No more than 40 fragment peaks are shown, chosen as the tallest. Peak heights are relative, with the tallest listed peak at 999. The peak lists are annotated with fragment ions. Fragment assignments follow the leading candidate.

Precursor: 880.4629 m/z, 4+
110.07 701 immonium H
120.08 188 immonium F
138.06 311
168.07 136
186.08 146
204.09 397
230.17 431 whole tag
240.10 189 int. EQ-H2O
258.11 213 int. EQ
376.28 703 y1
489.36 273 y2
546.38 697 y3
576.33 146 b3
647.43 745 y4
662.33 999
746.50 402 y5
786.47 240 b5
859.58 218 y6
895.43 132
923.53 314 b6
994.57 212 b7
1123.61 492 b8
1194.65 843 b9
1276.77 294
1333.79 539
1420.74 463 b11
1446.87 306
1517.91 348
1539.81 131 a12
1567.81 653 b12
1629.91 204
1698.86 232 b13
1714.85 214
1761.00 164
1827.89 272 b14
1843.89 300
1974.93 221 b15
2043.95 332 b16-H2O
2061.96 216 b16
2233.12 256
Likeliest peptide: (tmt)-QFAPIHAEAPEFMEM(ox)SVEQEILVTGIK(tmt)
Match confidence: 55%
Alternative assignments: (tmt)-QFAPIHAEAPEFM(ox)EMSVEQEILVTGIK(tmt) [45%]
The site of the modification is ambiguous.
From protein: ATP synthase F(1) complex subunit beta, mitochondrial (ATP5F1B, P06576) | Position in protein: 162-188 | Neutral mass: 3517.822 Da

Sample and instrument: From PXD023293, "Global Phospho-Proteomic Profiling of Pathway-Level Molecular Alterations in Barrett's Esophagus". The analysed material came from Homo sapiens. Conditions of this sample: material: esophageal biopsy; multiplexed: Barrett's esophagus, paired adjacent normal and non-Barrett's control biopsies. The sample was digested using trypsin. Measured on Q Exactive HF-X. Fragment m/z values are singly charged equivalents where a charge could be assigned, and as recorded otherwise.